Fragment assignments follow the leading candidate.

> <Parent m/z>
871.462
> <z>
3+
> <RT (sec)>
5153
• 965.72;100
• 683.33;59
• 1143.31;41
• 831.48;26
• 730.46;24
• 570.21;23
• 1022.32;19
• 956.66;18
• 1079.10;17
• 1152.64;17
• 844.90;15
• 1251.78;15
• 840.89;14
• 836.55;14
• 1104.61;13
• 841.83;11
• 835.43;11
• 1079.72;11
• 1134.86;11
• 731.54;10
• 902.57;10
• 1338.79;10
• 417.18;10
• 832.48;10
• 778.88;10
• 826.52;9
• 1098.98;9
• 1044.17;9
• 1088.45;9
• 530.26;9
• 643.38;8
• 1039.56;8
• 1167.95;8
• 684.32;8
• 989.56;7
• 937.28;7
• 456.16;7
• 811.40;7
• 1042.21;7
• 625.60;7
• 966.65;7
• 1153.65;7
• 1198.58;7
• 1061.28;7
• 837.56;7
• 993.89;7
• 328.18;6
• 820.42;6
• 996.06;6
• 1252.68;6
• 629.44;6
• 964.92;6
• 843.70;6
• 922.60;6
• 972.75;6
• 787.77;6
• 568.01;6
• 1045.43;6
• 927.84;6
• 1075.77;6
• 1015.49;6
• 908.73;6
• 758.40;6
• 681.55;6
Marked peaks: y4 (417.18), y5 +I (530.26), y6 +L (643.38), y7 +S (730.46), y8 +T (831.48), y9 +A (902.57), y10 +S (989.56), y11 +D (1104.61), y14(2+) +SGL (681.55), y18(2+) (908.73), y19(2+) +G (937.28), y20(2+) +G (965.72), y21(2+) +L (1022.32), y22(2+) +N (1079.10), y23(2+) +Q (1143.31), b3 +[+27.9949]-AEV (328.18), b4 +Q (456.16), b5 +N (570.21), b6 +L (683.33), b10 (1039.56), b11 +I (1152.64), b12 +V (1251.78), b13 +S (1338.79), b21(2+) (1042.21), b22(2+) +I (1098.98), y20-H2O(2+) (956.66), b6 M+1 (684.32), y7 M+1 (731.54), y8 M+1 (832.48), b12 M+1 (1252.68)
First choice: [+27.9949]-AEVQNLGGELIVSGLDSATSLIQAAK
Probability: 85%
Close rivals: none close
Modified residues: formylation on the N-terminus
Elemental formula: C112H190N30O41
Monoisotopic mass: 2611.3705 Da
Explained intensity: 66%
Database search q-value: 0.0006
Residues whose order the peaks leave open: A1-V3, E9-L10, G14-L15, Q23-K26

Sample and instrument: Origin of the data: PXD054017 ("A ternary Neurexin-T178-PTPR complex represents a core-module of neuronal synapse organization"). Organisms in this study: Mus musculus and Rattus norvegicus. Conditions of this sample: material: brain membrane fraction; treatment: affinity purification with anti-RTN4R; method: Orbitrap Elite, CID top10. Digestion: trypsin. Fragment m/z values are accurate only to about 0.5.